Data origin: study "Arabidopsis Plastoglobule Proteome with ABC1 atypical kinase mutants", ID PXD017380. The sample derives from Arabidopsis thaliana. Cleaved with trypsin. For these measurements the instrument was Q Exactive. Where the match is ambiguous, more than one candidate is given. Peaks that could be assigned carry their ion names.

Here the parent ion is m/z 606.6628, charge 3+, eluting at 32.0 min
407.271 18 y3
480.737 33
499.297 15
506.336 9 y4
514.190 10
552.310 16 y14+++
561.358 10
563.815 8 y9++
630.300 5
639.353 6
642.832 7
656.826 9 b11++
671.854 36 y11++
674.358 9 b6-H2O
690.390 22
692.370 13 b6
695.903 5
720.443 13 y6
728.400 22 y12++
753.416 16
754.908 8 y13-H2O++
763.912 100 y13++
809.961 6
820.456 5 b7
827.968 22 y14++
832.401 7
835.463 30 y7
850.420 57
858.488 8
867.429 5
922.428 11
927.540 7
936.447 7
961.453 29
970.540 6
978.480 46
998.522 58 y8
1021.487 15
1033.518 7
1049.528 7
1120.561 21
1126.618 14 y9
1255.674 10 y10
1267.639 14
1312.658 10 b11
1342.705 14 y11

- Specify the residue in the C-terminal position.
  Lysine, K.

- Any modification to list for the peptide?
  The answer is no.

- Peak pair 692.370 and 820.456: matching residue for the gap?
  Gap of 128.086 observed, consistent with residue mass 128.095 for lysine (K).

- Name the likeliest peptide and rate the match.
  YKALSEKYDDVVFLK [high]